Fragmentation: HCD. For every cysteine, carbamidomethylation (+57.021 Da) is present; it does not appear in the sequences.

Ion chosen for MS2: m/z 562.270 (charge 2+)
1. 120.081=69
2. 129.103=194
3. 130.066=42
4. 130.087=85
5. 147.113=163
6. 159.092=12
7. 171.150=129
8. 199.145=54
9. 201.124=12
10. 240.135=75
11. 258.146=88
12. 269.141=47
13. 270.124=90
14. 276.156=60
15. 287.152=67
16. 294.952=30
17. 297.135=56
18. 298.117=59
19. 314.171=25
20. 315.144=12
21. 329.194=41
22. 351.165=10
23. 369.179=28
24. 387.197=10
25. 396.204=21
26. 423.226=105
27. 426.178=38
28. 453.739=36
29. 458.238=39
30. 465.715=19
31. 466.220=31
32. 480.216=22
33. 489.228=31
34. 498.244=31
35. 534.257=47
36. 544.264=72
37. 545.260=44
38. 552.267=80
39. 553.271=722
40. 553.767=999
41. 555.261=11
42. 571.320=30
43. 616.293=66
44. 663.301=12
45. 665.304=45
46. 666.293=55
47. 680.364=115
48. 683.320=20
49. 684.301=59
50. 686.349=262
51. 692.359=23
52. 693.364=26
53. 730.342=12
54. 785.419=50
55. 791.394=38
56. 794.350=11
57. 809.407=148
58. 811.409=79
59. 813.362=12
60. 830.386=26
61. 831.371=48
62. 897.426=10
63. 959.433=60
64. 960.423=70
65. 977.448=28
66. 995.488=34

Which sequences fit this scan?
QWEKEFEK
Match confidence: 90%

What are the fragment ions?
{"y1": 147.113, "y2": 276.156, "y3": 423.226, "y4": 552.267, "y5": 680.364, "y6": 809.407, "y7": 995.488, "y7(2+)": 498.244, "b2": 315.144, "b5(2+)": 351.165, "b7": 977.448, "b7(2+)": 489.228, "y1-H2O": 129.103, "y1-NH3": 130.087, "y2-H2O": 258.146, "y4-H2O": 534.257, "y6-H2O": 791.394, "y6-H2O(2+)": 396.204, "b2-H2O": 297.135, "b2-NH3": 298.117, "b3-H2O": 426.178, "b4-NH3": 555.261, "b5-H2O": 683.320, "b5-NH3": 684.301, "b6-H2O": 830.386, "b6-NH3": 831.371, "b7-H2O": 959.433, "b7-NH3": 960.423, "b7-H2O(2+)": 480.216, "a2": 287.152, "precursor-H2O(2+)": 553.271, "precursor-NH3(2+)": 553.767, "F immonium": 120.081, "W immonium": 159.092}